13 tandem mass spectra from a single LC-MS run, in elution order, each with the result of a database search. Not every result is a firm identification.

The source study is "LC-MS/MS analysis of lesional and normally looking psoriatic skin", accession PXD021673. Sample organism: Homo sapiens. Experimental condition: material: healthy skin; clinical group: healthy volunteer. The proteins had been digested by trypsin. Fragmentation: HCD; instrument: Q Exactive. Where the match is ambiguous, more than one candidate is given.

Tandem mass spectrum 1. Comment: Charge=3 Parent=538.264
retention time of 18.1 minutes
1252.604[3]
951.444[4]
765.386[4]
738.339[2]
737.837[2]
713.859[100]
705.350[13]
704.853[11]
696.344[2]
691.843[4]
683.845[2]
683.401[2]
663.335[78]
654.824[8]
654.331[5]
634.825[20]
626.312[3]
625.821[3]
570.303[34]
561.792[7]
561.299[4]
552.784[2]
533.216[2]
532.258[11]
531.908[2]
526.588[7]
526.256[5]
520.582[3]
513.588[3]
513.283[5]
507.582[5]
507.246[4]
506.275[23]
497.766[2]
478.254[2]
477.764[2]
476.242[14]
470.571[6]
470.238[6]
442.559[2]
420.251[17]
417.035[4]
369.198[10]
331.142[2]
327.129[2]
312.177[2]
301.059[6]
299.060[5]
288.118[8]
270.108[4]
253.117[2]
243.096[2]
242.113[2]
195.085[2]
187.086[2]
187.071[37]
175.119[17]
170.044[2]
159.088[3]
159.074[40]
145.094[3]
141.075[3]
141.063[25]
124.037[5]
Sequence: unassigned

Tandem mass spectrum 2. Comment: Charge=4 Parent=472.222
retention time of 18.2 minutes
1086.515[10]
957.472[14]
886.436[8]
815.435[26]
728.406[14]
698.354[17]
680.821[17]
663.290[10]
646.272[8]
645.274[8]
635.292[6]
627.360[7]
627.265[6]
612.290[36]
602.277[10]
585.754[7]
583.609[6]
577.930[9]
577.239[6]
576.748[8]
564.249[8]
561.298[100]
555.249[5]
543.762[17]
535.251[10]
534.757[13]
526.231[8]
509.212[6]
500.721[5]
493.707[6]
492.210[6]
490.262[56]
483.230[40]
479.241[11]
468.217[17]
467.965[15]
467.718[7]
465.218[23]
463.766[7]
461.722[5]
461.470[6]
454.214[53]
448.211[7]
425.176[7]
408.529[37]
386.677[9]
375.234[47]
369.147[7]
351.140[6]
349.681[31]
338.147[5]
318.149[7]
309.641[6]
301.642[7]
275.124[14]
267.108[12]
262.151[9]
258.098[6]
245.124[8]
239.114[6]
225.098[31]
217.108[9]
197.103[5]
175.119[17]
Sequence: HSGSR[Deamidated]HHEASTHADISR, probability 0.90
Order taken from the database: G3-S4, S10-T11
Assigned peaks: y5 at 561.298, y4 at 490.262, y12+++ at 454.214, y3 at 375.234, y11+++ at 408.529, y11++ at 612.290, y6++ at 349.681, b2 at 225.098, p-NH3++++ M+1 at 468.217, y1 at 175.119, y12++ at 680.821, y6 at 698.354, y10++ at 543.762, p-NH3++++ at 467.965, y9 at 957.472, int(HH) at 275.124, y10-H2O++ at 534.757, int(HE) at 267.108, y9++ at 479.241, y10 at 1086.515, y10-NH3++ at 535.251, b6 at 663.290, y2 at 262.151, b5 at 526.231, y8 at 886.436, b6-NH3 at 646.272, y2-NH3 at 245.124, b4 at 369.147, b11-H2O++ at 585.754, p-H2O++++ at 467.718, int(HEAS) at 425.176, y16+++ at 583.609, b5-NH3 at 509.212, int(TH) at 239.114, b4-H2O at 351.140, b9-NH3++ at 492.210, b9++ at 500.721, a2 at 197.103, int(HEA) at 338.147

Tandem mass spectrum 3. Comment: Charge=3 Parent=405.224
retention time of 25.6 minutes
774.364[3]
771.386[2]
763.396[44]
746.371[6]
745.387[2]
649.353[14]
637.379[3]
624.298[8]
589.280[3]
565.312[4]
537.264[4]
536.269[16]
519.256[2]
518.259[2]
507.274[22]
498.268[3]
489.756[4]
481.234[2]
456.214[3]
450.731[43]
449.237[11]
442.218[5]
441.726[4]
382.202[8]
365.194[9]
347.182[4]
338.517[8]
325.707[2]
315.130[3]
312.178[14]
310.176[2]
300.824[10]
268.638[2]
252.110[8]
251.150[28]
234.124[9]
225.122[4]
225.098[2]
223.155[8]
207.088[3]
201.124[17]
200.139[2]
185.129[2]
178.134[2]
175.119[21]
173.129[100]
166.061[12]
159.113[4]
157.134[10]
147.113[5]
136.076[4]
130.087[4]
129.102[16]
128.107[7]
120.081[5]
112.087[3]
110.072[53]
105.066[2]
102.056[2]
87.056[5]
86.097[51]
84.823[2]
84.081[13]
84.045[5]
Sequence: SILHNLSHHR, probability 0.99
Specificity: one end was not made by the enzyme; Order taken from the database: S1-I2
Assigned peaks: a2 at 173.129, imm H at 110.072, imm L/I at 86.097, y6 at 763.396, y7++ at 450.731, int(LH) at 251.150, y8++ at 507.274, y1 at 175.119, b2 at 201.124, y4 at 536.269, y2 at 312.178, y5 at 649.353, y3 at 449.237, y7+++ at 300.824, int(LHN) at 365.194, y8+++ at 338.517, int(HN) at 252.110, int(LH-CO) at 223.155, y6++ at 382.202, y6-NH3 at 746.371, imm N at 87.056, y7-NH3++ at 442.218, y7-H2O++ at 441.726, b5 at 565.312, y3++ at 225.122, y8-H2O++ at 498.268, int(SH-H2O) at 207.088, imm R-NH3 at 112.087, y4-H2O at 518.259, int(SH) at 225.098, y4++ at 268.638, y6-H2O at 745.387

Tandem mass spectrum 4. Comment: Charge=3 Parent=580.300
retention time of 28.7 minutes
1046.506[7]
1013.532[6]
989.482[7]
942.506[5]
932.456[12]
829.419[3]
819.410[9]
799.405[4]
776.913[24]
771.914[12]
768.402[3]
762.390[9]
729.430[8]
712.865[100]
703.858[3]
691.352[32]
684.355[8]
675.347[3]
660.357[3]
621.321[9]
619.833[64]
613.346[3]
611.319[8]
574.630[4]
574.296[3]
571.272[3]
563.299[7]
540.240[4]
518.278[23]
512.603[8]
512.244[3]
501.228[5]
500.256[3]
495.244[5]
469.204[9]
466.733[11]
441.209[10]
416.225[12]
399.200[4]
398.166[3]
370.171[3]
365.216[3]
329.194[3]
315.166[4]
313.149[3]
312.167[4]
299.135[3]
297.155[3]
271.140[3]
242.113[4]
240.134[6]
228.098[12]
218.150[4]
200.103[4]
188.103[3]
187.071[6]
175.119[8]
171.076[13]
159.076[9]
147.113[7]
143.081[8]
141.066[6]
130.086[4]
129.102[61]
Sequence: GEKGEP[Oxidation]GLRGEIGNPGR, probability 0.75
Assigned peaks: y14++ at 712.865, y12++ at 619.833, y15++ at 776.913, y15+++ at 518.278, int(P[Oxidation]G) at 171.076, a2 at 159.076, y1 at 175.119, y13++ at 684.355, b12-H2O++ at 611.319, int(P[Oxidation]G-CO) at 143.081, b2 at 187.071, b5 at 501.228, p-H2O+++ M+1 at 574.630, y8 at 799.405, b5-H2O++ at 242.113, y3-NH3 at 312.167, b3 at 315.166, b3-H2O at 297.155, y5 at 500.256, y6 at 613.346, y3 at 329.194, y15-NH3++ at 768.402, y14-H2O++ at 703.858, p-H2O+++ at 574.296, y13-H2O++ at 675.347

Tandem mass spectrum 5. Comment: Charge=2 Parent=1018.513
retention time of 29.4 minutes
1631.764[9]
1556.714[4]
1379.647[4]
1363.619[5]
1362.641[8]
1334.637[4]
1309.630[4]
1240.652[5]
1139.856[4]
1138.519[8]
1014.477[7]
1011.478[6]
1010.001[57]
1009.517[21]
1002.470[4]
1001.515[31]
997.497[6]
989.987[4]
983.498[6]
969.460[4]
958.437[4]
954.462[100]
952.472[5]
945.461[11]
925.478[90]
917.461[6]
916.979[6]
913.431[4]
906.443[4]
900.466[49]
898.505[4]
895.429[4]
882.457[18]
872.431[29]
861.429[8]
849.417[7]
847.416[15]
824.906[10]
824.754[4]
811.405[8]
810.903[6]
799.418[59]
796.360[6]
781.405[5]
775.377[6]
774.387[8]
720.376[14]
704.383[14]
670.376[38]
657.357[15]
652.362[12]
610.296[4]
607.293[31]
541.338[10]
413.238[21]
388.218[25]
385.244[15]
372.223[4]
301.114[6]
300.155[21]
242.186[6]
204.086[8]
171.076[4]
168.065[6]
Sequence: GEP[Oxidation]GPRGERGEAGIP[Oxidation]GVP[Oxidation]GAK, probability 0.65
Assigned peaks: y19++ at 925.478, p-NH3++ at 1010.001, b18-H2O++ at 872.431, y4 at 388.218, p-H2O++ at 1009.517, y7 at 657.357, b20++ at 945.461, b17++ at 824.906, b17-NH3 at 1631.764, b14-NH3 at 1362.641, b11 at 1138.519, b8 at 796.360, y19-NH3++ at 916.979, b16++ at 775.377, y13 at 1240.652, b9 at 952.472, y20++ at 989.987, b6 at 610.296, b14 at 1379.647, y10 at 898.505

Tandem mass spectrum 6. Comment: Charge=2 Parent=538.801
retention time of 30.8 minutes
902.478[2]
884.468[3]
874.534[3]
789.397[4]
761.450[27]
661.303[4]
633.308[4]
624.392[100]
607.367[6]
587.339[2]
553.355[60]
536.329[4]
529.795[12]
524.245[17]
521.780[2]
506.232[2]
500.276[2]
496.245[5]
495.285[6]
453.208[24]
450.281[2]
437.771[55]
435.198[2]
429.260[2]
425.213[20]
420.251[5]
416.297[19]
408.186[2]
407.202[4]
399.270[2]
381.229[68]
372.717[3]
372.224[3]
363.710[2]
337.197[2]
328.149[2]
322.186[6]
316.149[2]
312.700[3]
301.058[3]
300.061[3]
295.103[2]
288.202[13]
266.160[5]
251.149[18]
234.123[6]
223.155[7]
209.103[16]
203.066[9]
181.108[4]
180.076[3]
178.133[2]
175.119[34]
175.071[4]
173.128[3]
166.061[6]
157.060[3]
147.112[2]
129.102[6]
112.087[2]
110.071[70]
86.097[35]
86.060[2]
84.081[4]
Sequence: SDLHAHKLR, probability 0.99
Specificity: one end was not made by the enzyme; Order taken from the database: none
Assigned peaks: y5 at 624.392, imm H at 110.071, y6++ at 381.229, y4 at 553.355, y7++ at 437.771, imm L/I at 86.097, y1 at 175.119, y6 at 761.450, b4 at 453.208, a4 at 425.213, y3 at 416.297, int(LH) at 251.149, b5 at 524.245, int(HA) at 209.103, y2 at 288.202, p-H2O++ at 529.795, b2 at 203.066, int(LH-CO) at 223.155, y8++ at 495.285, y5-NH3 at 607.367, int(LHA) at 322.186, int(HK) at 266.160, y4-NH3 at 536.329, b6 at 661.303, b7 at 789.397, int(HA-CO) at 181.108, a6 at 633.308, a2 at 175.071, imm K-NH3 at 84.081, b8-H2O at 884.468, y5++ at 312.700, y7 at 874.534, y6-NH3++ at 372.717, y3-NH3 at 399.270, imm R-NH3 at 112.087, y7-NH3++ at 429.260, b4-H2O at 435.198, int(AHK) at 337.197, int(AHKL) at 450.281, b8 at 902.478, b5-H2O at 506.232, b3 at 316.149

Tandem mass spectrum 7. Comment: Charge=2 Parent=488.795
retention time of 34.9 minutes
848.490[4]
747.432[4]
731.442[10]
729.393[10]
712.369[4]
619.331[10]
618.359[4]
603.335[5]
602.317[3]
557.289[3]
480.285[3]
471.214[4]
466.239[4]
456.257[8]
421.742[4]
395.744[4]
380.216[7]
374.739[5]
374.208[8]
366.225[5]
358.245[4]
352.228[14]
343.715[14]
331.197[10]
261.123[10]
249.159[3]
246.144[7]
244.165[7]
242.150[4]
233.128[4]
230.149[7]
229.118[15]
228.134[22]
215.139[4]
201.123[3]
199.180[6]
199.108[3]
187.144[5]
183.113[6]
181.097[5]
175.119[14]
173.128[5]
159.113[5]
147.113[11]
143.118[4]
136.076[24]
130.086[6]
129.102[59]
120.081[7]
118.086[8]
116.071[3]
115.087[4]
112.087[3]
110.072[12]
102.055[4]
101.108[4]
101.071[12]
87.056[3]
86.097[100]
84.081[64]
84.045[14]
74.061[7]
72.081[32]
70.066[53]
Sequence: KTKPYIQV, probability 0.80
Assigned peaks: imm L/I at 86.097, imm K-NH3 at 84.081, imm P at 70.066, imm V at 72.081, imm Y at 136.076, y2-H2O at 228.134, y2-NH3 at 229.118, imm Q-NH3 at 84.045, imm Q at 101.071, b6 at 731.442, int(PY) at 261.123, y1 at 118.086, int(PYI) at 374.208, imm T at 74.061, y2 at 246.144, b2 at 230.149, b6++ at 366.225, b3 at 358.245, int(PY-CO) at 233.128, a1 at 101.108, b7-NH3++ at 421.742, y6 at 747.432, int(IQ) at 242.150, b5 at 618.359, y7 at 848.490, p-NH3++ at 480.285, y5-NH3 at 602.317

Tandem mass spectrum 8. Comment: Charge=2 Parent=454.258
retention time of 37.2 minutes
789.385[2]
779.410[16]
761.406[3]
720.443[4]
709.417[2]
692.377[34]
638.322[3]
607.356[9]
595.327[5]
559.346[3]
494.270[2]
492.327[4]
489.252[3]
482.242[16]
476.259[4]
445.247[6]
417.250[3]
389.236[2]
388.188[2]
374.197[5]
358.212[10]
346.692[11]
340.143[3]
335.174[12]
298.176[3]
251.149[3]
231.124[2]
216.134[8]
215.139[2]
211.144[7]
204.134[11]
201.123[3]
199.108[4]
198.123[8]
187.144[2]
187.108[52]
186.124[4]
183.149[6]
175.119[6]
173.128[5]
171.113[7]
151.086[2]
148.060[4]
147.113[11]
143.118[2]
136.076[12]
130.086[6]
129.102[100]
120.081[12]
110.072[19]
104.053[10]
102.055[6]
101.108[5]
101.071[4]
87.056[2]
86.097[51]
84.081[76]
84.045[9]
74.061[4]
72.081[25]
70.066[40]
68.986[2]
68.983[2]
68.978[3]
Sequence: KSPLFMGK, probability 0.99
Specificity: one end was not made by the enzyme; Order taken from the database: none
Assigned peaks: y1-H2O at 129.102, imm K-NH3 at 84.081, y2-NH3 at 187.108, imm L/I at 86.097, imm P at 70.066, y6 at 692.377, y4 at 482.242, y7 at 779.410, y3 at 335.174, imm F at 120.081, y1 at 147.113, y2 at 204.134, y6++ at 346.692, int(PLF) at 358.212, imm M at 104.053, b2 at 216.134, b2-H2O at 198.123, int(PL) at 211.144, y1-NH3 at 130.086, int(PL-CO) at 183.149, p-H2O++ at 445.247, y5 at 595.327, a1 at 101.108, b2-NH3 at 199.108, y2-H2O at 186.124, int(SPL) at 298.176, int(PLFM) at 489.252, b7 at 761.406

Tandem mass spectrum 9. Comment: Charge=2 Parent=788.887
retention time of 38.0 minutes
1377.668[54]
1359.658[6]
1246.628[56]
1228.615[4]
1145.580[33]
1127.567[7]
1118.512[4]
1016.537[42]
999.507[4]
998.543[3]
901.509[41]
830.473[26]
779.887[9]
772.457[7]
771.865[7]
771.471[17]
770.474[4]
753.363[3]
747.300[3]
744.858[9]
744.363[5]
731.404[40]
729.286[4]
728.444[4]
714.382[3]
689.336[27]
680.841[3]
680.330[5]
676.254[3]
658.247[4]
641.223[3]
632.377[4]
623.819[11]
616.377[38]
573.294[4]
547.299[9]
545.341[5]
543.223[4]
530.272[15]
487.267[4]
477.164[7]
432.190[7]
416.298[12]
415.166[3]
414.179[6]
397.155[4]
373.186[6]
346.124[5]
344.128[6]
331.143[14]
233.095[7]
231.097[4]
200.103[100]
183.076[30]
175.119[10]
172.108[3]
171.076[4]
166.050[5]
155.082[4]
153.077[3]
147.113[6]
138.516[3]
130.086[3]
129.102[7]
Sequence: AQMTEDAVDAERLK, probability 0.99
Specificity: one end was not made by the enzyme; Order taken from the database: R12-L13
Assigned peaks: b2 at 200.103, y11 at 1246.628, y12 at 1377.668, y9 at 1016.537, y8 at 901.509, y6 at 731.404, y5 at 616.377, y10 at 1145.580, b2-NH3 at 183.076, y12++ at 689.336, y7 at 830.473, b3 at 331.143, y3 at 416.298, y11++ at 623.819, p-H2O++ at 779.887, y13-NH3++ at 744.858, y10-H2O at 1127.567, int(MTED) at 477.164, y1-H2O at 129.102, int(MT) at 233.095, b4 at 432.190, y12-H2O at 1359.658, y1 at 147.113, b4-H2O at 414.179, int(TED) at 346.124, y4 at 545.341, y12-H2O++ at 680.330, y13-H2O++ at 744.363, b5-H2O at 543.223, y11-H2O at 1228.615, y9-NH3 at 999.507, y10++ at 573.294, b7-H2O at 729.286, b6-H2O at 658.247, int(TE) at 231.097, b4-NH3 at 415.166, a2 at 172.108, b6 at 676.254, b7 at 747.300, y6-NH3 at 714.382, y1-NH3 at 130.086, y13++ at 753.363

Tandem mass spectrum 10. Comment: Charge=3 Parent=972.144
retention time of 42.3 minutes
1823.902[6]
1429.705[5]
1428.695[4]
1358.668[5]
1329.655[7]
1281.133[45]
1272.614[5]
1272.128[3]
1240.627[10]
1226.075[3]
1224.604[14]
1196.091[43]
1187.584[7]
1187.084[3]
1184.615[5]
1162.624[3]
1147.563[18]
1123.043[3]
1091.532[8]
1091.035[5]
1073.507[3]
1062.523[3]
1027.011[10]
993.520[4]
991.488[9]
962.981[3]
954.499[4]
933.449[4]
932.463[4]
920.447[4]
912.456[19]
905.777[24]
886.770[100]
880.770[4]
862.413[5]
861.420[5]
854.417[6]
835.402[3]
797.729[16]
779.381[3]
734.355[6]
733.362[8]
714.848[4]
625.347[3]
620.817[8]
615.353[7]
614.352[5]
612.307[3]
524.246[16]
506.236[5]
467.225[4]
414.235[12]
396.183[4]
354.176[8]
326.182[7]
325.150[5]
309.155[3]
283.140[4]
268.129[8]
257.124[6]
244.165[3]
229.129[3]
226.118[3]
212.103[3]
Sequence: GAAGPP[Oxidation]GPP[Oxidation]GAAGTPGLQGMP[Oxidation]GERGGLGSP[Oxidation]GPK, probability 0.75
Assigned peaks: y28++ at 1281.133, y26++ at 1196.091, y30+++ at 905.777, y19++ at 912.456, y25++ at 1147.563, b7 at 524.246, y27++ at 1224.604, y4 at 414.235, y13 at 1240.627, y22++ at 1027.011, y21++ at 991.488, int(GPP[Oxidation]) at 268.129, b5 at 354.176, y13++ at 620.817, y24++ M+1 at 1091.532, y29++ at 1329.655, a5 at 326.182, y26-NH3++ at 1187.584, y19 at 1823.902, b9 at 734.355, b4 at 257.124, b11 at 862.413, b17 at 1358.668, b7-H2O at 506.236, y28-NH3++ at 1272.614, y24++ at 1091.035, y15 M+1 at 1429.705, int(GPP[Oxidation]G) at 325.150, b6 at 467.225, b12 at 933.449, y15 at 1428.695, y15++ at 714.848, b14-H2O at 1073.507, y26-H2O++ at 1187.084, int(AGP) at 226.118, y20++ at 962.981, a4 at 229.129, y13-NH3++ at 612.307, y2 at 244.165, y28-H2O++ at 1272.128, y23++ at 1062.523

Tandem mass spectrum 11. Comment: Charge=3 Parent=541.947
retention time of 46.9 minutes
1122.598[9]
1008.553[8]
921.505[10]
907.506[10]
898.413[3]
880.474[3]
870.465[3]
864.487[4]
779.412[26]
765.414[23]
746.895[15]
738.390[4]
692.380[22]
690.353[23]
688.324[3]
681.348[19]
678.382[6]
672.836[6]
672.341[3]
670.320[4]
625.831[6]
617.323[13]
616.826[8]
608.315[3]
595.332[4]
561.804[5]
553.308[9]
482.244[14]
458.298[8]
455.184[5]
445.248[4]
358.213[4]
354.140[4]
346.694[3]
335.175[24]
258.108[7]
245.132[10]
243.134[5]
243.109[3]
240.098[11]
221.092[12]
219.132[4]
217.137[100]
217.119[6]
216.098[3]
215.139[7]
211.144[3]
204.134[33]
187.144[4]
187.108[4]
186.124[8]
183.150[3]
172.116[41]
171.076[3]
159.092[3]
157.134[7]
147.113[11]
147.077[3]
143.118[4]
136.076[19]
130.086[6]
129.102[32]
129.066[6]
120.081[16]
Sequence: MIEQNTKSPLFMGK, probability 0.99
Specificity: one end was not made by the enzyme; Order taken from the database: none
Assigned peaks: a2 at 217.137, y2 at 204.134, y1-H2O at 129.102, y7 at 779.412, y3 at 335.175, y12++ at 690.353, y6 at 692.380, y12-H2O++ at 681.348, imm F at 120.081, y13++ at 746.895, y4 at 482.244, y11-NH3++ at 617.323, y1 at 147.113, int(EQ-H2O) at 240.098, y8 at 907.506, b2 at 245.132, y10 at 1122.598, y2-H2O at 186.124, y9 at 1008.553, y11-H2O++ at 616.826, int(EQ) at 258.108, int(IE-CO) at 215.139, y1-NH3 at 130.086, y11++ at 625.831, y10++ at 561.804, int(IE) at 243.134, int(PLF) at 358.213, y2-NH3 at 187.108, y8-H2O++ at 445.248, y5 at 595.332, y6++ at 346.694, int(PL) at 211.144, int(PL-CO) at 183.150, int(NT) at 216.098, int(QN) at 243.109

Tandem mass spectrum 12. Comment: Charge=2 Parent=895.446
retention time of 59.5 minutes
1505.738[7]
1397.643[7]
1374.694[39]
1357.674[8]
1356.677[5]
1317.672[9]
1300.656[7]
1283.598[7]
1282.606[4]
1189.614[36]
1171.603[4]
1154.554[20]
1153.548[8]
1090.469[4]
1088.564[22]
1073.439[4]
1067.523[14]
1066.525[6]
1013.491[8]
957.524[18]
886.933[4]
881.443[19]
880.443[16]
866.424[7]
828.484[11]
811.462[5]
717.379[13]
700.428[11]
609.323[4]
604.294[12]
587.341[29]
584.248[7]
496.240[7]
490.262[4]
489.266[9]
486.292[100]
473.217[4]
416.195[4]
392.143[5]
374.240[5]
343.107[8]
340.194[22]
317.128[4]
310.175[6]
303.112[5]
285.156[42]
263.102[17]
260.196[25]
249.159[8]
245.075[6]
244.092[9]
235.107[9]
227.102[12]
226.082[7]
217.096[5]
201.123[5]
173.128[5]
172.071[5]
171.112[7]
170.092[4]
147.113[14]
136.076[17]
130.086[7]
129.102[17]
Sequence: IGNMGQTMEQLTPELK, probability 0.99
Specificity: one end was not made by the enzyme; Order taken from the database: I1-G2, P13-E14
Assigned peaks: y4 at 486.292, b3 at 285.156, y12 at 1374.694, y10 at 1189.614, y5 at 587.341, y2 at 260.196, y9 at 1088.564, y8 at 957.524, y1-H2O at 129.102, y1 at 147.113, int(PE) at 227.102, y7 at 828.484, y6 at 700.428, y11 at 1317.672, y12-NH3 at 1357.674, y1-NH3 at 130.086, b2 at 171.112, b6-NH3 at 584.248, y13 at 1505.738, y11-NH3 at 1300.656, y7-NH3 at 811.462, int(GN) at 172.071, int(GNM) at 303.112, y12-H2O at 1356.677, b10 at 1090.469, b5 at 473.217, p-NH3++ at 886.933, y10-H2O at 1171.603, b4 at 416.195, b10-NH3 at 1073.439, int(MGQ) at 317.128

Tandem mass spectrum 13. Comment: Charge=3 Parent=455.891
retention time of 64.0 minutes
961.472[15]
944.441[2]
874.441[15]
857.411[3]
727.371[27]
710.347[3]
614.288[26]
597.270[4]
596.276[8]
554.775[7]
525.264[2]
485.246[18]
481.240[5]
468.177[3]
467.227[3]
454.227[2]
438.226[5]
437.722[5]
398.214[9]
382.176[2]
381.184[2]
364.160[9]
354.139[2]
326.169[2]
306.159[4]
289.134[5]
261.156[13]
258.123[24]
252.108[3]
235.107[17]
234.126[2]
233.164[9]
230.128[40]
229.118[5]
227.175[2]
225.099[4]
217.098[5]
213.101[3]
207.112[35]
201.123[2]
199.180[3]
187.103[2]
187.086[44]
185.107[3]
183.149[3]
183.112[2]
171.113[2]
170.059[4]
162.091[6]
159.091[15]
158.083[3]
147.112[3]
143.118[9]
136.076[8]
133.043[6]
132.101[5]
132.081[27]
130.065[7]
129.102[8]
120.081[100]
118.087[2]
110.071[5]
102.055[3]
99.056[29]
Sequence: AWFSFLESHNK, probability 0.99
Specificity: one end was not made by the enzyme; Order taken from the database: A1-W2
Assigned peaks: imm F at 120.081, a2 at 230.128, int(FS-CO) at 207.112, y6 at 727.371, y5 at 614.288, b2 at 258.123, y4 at 485.246, int(FS) at 235.107, y7 at 874.441, imm W at 159.091, y8 at 961.472, y2 at 261.156, y3 at 398.214, y5-H2O at 596.276, y1-H2O at 129.102, y9++ at 554.775, imm H at 110.071, y8++ at 481.240, y7++ M+1 at 438.226, int(FS-H2O) at 217.098, y7++ at 437.722, int(SH) at 225.099, y6-NH3 at 710.347, imm E at 102.055, int(HN) at 252.108, y1 at 147.112, y7-NH3 at 857.411, int(LESH) at 467.227, int(FSF) at 382.176, y8-NH3 at 944.441, y3-NH3 at 381.184, int(ESH) at 354.139